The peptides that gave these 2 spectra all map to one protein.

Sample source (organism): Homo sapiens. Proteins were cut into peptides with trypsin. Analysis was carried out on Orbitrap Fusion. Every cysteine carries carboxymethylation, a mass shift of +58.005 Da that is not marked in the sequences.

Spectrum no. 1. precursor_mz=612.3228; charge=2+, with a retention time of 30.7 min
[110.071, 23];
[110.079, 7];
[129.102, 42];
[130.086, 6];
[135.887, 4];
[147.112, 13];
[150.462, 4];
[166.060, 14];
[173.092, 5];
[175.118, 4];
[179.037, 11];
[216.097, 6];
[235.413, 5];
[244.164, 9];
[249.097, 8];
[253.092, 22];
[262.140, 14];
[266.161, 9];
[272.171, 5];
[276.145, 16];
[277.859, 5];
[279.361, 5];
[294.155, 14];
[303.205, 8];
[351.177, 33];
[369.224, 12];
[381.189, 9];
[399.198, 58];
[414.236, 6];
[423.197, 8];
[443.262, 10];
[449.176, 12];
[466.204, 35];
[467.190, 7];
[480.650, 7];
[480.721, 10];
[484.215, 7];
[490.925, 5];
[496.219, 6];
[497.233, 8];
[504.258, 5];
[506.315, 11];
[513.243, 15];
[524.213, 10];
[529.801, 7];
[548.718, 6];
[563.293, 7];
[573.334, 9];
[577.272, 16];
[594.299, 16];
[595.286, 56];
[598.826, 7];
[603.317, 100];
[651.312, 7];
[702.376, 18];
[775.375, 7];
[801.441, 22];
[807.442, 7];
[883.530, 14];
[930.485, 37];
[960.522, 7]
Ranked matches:
- [Formyl]-HKEVEAAQGVK, 90%
Assignments:
immonium H	110.07
y1-H2O+	129.10
y1-NH3+	130.09
y1+	147.11
b1+	166.06
a2+	266.16
b2-H2O+	276.15
b2+	294.16
y3+	303.21
y4-NH3+	414.24
b3+	423.20
b4-H2O+	504.26
y6+	573.33
precursor-H2O++	603.32
b5+	651.31
y7+	702.38
b7-H2O+	775.38
y8+	801.44
y9+	930.49

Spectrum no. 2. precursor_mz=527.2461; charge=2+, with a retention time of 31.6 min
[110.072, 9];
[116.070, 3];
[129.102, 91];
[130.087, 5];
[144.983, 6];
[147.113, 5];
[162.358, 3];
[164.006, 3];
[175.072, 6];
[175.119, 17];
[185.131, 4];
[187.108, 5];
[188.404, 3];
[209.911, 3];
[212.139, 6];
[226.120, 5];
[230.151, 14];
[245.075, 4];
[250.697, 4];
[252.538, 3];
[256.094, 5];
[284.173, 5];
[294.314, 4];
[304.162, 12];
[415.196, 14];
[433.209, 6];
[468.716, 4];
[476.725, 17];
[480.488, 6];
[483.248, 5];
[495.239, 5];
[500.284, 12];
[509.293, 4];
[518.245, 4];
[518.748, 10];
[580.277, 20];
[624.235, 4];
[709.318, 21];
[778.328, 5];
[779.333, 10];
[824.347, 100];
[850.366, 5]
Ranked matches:
- TKDEFEER, 99%
Assignments:
y1+	175.12
b2-H2O+	212.14
b2+	230.15
y2+	304.16
y3-H2O+	415.20
y3+	433.21
y7++	476.73
precursor-H2O++	518.25
y4+	580.28
y5+	709.32
y6+	824.35

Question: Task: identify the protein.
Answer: Eukaryotic translation initiation factor 5B (EIF5B, O60841).

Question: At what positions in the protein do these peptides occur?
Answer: TKDEFEER (783-790), HKEVEAAQGVK (922-932).

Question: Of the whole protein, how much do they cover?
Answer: 19 of 1220 residues covered (2%).